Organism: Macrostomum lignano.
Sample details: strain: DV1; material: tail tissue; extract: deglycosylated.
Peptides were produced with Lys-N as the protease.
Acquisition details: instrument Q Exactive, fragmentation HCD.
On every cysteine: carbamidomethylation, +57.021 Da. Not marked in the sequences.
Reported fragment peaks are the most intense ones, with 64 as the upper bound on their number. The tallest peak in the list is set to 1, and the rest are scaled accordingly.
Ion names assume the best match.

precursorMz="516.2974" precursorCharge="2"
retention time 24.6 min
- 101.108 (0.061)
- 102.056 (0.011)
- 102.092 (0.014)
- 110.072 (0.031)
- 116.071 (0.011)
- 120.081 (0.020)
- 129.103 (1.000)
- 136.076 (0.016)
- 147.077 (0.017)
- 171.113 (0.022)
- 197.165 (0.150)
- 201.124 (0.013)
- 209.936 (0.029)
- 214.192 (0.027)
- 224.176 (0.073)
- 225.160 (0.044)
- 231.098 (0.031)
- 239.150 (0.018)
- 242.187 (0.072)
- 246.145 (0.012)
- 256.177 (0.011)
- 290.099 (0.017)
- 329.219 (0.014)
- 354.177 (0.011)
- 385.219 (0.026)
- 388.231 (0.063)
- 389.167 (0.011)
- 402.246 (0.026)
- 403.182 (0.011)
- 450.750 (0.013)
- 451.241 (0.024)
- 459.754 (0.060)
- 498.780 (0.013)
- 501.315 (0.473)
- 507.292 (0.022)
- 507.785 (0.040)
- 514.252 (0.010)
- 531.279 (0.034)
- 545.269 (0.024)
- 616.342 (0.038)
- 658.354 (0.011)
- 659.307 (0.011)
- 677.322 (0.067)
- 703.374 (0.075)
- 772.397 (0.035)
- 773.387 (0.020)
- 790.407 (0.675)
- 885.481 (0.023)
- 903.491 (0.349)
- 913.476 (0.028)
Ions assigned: 790.407 y7, 501.315 y4, 903.491 y8, 703.374 y6, 224.176 b2-H2O, 242.187 b2, 101.108 a1, 225.160 b2-NH3, 507.785 p-NH3^2, 616.342 y5, 772.397 y7-H2O, 531.279 b5, 214.192 a2, 402.246 y3, 385.219 y3-NH3, 885.481 y8-H2O, 507.292 p-H2O^2, 773.387 y7-NH3, 290.099 internal SSD, 329.219 b3, 450.750 b8^2, 201.124 internal LS, 246.145 y2, 403.182 internal LSSD, 256.177 internal VR, 389.167 internal SSDV, 514.252 b5-NH3
Plausible peptides:
  KLSSDVRNL | 0.99
Elemental formula: C43H78N14O15
Mass error: +3.0 ppm
Matched intensity: 57%
Backbone bonds with an ion: 8 of 8
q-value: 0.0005
Neutral mass: 1030.580 Da